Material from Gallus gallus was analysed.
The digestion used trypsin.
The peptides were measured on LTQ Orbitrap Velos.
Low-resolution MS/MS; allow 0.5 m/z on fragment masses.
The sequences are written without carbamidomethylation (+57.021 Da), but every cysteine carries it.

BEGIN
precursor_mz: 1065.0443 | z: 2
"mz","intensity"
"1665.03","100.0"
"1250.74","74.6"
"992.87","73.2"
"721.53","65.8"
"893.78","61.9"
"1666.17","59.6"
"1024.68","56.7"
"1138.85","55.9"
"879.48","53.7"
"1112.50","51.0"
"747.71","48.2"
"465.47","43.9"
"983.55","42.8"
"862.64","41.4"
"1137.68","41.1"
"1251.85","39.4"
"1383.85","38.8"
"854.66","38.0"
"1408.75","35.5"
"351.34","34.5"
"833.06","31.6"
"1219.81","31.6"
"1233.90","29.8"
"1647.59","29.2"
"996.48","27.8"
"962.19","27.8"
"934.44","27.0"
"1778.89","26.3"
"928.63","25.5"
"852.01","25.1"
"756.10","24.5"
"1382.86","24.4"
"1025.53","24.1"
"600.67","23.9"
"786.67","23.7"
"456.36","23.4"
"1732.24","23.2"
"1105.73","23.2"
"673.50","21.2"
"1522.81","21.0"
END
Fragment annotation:
721.53 y6
879.48 y8 +GT
992.87 y9 +L
1105.73 y10 +I
1219.81 y11 +N
1382.86 y12 +Y
756.10 y13(2+) +K
1665.03 y15 +PG
833.06 y15(2+)
1778.89 y16 +N
351.34 b4
465.47 b5 +N
747.71 b8 +PGK
1024.68 b10 +YN
1137.68 b11 +I
1250.74 b12 +L
1408.75 b14 +GT
1522.81 b15 +N
1233.90 b12-NH3
996.48 y19(2+) or a10
1025.53 b10 isotope
1251.85 b12 isotope
1666.17 y15 isotope
Candidate: HAAANPGKYNILGTNTIMDK
Assignment confidence: 0.99
Elemental formula: C92H149N27O29S
Mass error: +0.2 ppm
Explained intensity: 63%
Bond coverage: 10 of 19
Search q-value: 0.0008
Organism: Gallus gallus
Order not fixed by the main ion series: H1-A4, P6-G7, G13-T14, T16-K20